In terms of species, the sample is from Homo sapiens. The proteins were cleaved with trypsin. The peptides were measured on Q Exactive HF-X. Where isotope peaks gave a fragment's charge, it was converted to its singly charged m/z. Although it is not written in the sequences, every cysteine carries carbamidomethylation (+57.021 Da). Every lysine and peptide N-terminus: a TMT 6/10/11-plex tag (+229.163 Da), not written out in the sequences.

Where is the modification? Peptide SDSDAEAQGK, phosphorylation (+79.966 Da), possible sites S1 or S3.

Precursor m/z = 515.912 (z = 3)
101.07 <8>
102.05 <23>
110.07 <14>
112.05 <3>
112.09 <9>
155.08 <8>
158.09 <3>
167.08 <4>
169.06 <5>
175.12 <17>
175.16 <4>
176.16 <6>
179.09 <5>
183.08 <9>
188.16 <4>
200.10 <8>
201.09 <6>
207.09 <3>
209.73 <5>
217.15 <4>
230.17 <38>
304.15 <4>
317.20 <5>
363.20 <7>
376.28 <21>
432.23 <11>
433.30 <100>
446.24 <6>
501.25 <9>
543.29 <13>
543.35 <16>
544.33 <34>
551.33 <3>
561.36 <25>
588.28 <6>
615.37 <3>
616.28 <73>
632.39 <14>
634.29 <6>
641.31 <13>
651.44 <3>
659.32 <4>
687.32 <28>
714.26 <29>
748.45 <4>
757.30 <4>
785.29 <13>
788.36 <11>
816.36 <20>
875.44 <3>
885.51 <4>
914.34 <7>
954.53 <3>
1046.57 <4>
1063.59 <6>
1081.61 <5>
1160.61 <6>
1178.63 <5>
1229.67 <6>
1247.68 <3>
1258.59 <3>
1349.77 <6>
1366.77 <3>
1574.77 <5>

The site turns out to be S3: SDS(ph)DAEAQGK. S3 accounts for b1+ at 317.20 and b2+ at 432.23, which S1 cannot do.

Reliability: almost certain
Peak identities:
imm. Q	101.07
imm. E	102.05
int AE-H2O	183.08
int AQ	200.10
int AE	201.09
y2++	217.15
intact tag	230.17
b1+	317.20
y1+	376.28
b2+	432.23
y2+	433.30
b3-H3PO4+	501.25
y3-H2O+	543.35
y3-NH3+	544.33
y3+	561.36
y4-NH3+	615.37
b4-H3PO4+	616.28
y4+	632.39
b5-H3PO4+	687.32
b4+	714.26
a5+	757.30
b5+	785.29
b6-H3PO4+	816.36
b6+	914.34